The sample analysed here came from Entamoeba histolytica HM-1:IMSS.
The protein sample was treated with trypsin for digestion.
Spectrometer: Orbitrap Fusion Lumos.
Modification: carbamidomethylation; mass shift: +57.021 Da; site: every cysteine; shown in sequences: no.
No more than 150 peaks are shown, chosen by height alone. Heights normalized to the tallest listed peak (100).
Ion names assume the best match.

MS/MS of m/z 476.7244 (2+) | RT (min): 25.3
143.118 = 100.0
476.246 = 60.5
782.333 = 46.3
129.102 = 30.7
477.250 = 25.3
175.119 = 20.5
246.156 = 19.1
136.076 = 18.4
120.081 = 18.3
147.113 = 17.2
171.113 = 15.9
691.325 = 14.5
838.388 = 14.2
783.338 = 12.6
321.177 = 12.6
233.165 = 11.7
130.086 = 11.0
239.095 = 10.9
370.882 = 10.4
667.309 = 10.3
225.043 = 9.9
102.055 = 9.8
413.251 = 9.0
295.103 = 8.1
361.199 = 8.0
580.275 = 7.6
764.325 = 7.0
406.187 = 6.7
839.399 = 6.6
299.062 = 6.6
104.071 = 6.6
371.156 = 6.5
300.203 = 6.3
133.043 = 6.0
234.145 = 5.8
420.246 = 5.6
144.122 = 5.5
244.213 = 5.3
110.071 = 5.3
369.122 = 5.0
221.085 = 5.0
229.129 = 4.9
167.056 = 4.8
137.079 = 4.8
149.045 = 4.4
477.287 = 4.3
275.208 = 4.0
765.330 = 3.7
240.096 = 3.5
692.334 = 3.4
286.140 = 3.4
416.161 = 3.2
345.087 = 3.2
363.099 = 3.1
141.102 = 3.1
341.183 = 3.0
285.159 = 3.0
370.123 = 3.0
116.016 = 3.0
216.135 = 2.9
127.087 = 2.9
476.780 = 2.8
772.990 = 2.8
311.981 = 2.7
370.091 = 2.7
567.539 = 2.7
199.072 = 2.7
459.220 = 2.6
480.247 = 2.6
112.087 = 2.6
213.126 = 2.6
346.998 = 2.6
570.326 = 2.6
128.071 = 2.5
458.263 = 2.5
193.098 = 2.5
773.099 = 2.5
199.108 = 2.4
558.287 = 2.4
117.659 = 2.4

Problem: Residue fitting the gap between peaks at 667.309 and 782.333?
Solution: gap=115.024; residue=aspartate (D); residue mass=115.027

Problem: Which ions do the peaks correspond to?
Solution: {"147.113": "y1 +K", "234.145": "y2 +S", "321.177": "y3 +S", "420.246": "y4 +V", "580.275": "y5 +C", "667.309": "y6 +S", "782.333": "y7 +D", "171.113": "b2 +GI", "286.140": "b3 +D", "129.102": "y1-H2O", "130.086": "y1-NH3", "216.135": "y2-H2O", "764.325": "y7-H2O", "143.118": "a2", "345.087": "int(DSC-H2O)", "363.099": "int(DSC)", "133.043": "immonium C(cam)", "144.122": "a2 iso1", "765.330": "y7-H2O iso1", "783.338": "y7 iso1"}

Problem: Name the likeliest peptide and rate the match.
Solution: GIDSCVSSK
Assignment confidence: firm, 99%

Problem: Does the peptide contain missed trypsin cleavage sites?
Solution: Zero missed sites.

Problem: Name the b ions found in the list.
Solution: b2 and b3.

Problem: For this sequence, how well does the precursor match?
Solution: The calculated m/z comes out at 476.7238, for an error of +1.2 ppm.